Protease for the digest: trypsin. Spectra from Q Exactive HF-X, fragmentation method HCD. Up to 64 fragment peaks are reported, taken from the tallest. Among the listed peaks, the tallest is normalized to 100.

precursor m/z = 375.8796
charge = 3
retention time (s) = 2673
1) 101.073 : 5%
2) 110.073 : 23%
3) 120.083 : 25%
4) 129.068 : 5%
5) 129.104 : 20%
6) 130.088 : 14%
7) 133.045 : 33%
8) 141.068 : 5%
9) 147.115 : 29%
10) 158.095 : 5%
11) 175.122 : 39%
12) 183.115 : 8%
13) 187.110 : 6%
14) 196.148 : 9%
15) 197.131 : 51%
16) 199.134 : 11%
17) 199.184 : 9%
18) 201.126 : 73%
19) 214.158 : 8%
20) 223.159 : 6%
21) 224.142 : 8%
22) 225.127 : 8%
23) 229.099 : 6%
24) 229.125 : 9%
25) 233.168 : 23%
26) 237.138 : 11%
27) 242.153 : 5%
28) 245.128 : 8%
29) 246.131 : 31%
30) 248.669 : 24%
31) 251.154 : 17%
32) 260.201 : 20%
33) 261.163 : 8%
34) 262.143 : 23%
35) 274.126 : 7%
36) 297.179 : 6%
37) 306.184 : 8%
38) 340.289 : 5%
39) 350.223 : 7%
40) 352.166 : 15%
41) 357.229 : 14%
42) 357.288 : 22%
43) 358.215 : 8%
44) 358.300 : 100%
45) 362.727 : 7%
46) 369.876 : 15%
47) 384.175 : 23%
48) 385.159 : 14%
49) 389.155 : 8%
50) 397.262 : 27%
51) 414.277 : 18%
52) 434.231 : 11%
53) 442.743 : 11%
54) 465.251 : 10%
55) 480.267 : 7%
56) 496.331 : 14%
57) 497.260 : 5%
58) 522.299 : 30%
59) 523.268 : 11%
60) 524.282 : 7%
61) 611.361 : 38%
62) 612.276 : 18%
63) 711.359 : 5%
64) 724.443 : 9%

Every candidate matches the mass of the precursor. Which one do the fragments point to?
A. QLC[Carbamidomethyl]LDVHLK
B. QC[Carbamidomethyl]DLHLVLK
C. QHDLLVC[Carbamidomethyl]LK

Answer: A
The b and y ions that match come to 12 for A, 3 for B and 2 for C.

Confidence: 99%
Peaks accounted for: a1+ (101.073), immonium H (110.073), y1-H2O+ (129.104), y1-NH3+ (130.088), immonium C(cam) (133.045), y1+ (147.115), y3++ (199.134), a2+ (214.158), b2-H2O+ (224.142), b2-NH3+ (225.127), b2+ (242.153), y4++ (248.669), y2+ (260.201), y5-H2O++ (297.179), y5++ (306.184), int VHL (350.223), int DVH (352.166), y6++ (362.727), precursor-H2O+++ (369.876), b3-H2O+ (384.175), b3-NH3+ (385.159), int C[Carbamidomethyl]LD (389.155), y3+ (397.262), y7-NH3++ (434.231), y7++ (442.743), int LDVH (465.251), y4+ (496.331), b4-H2O+ (497.260), y5+ (611.361), b6-H2O+ (711.359), y6+ (724.443)